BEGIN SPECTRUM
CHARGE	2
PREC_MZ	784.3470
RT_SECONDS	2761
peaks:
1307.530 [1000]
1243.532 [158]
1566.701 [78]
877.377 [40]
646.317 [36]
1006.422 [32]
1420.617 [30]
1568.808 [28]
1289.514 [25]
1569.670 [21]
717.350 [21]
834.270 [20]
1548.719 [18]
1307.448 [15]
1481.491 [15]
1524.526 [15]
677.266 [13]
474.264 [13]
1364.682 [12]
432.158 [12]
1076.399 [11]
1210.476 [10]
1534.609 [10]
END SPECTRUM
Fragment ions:
y4	474.26
y6	646.32
y7	717.35
y8	877.38
y9	1006.42
y11	1210.48
y12-CH4SO	1243.53
y12-H2O	1289.51
y12	1307.53
y13	1420.62
Leading candidate: FLPGM(ox)EC(cam)AGDLEGR
Confidence in the match: 99%
Modified residues: oxidation on M5 and carbamidomethylation on C7
Formula: C65H102N18O23S2
Precursor mass error: -0.8 ppm
Intensity explained: 84%
Bond coverage: 8 of 13
Measured neutral mass: 1566.679 Da

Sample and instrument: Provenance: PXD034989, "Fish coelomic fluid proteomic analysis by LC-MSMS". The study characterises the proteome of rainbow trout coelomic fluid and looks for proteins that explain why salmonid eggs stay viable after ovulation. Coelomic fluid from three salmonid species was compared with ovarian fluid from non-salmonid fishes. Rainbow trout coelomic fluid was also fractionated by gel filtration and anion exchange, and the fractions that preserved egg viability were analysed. For digestion, trypsin was used. Acquired on timsTOF Pro.